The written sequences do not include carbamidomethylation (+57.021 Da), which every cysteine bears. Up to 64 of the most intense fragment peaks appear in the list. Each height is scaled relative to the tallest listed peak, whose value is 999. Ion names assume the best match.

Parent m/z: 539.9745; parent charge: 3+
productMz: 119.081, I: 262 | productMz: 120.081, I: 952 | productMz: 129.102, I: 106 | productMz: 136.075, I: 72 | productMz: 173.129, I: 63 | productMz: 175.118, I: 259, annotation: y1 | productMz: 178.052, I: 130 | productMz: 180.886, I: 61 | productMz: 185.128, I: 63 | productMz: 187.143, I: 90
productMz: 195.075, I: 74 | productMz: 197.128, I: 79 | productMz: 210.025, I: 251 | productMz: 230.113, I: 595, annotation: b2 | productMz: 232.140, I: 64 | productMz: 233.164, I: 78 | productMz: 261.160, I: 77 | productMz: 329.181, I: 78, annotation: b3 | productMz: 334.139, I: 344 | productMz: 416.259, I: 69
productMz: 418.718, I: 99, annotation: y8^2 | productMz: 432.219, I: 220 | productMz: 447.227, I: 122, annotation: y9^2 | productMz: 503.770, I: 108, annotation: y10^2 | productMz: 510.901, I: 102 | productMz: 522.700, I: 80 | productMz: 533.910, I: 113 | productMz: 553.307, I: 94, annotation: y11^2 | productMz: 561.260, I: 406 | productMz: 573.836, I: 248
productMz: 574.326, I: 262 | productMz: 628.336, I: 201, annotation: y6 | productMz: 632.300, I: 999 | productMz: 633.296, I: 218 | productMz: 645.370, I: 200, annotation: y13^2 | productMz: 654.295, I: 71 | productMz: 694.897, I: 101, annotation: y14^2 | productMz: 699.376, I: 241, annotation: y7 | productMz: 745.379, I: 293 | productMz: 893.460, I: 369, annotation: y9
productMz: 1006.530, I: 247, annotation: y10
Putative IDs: {"TQVALVLGHAGPEAVR": "99%"}
Formula: C71H120N22O21 | Theoretical neutral mass: 1616.8998 Da | Precursor mass error: +1.1 ppm | Matched intensity: 32% | Cleavages seen: 9 of 15 | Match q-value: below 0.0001 | Source protein: 6-deoxyerythronolide-B synthase (RAM_03175, A0A9R0NRA2) | Location: 1616-1631 | Observed mass: 1616.902 Da | Order taken from the database: T1-Q2, A4-L5, G11-V15
Looks chimeric with: ADFLAEAEGR/2 at m/z 539.76, with 232.14 [y2] | 334.14 [b3] | 432.22 [y4] | 561.26 [y5] | 632.30 [y6] | 745.38 [y7]

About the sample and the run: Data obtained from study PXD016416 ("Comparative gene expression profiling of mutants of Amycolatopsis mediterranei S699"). Sampled organism(s): Amycolatopsis mediterranei S699. Experimental condition: material: cells. Enzyme used for proteolysis: trypsin. MS used: Q Exactive.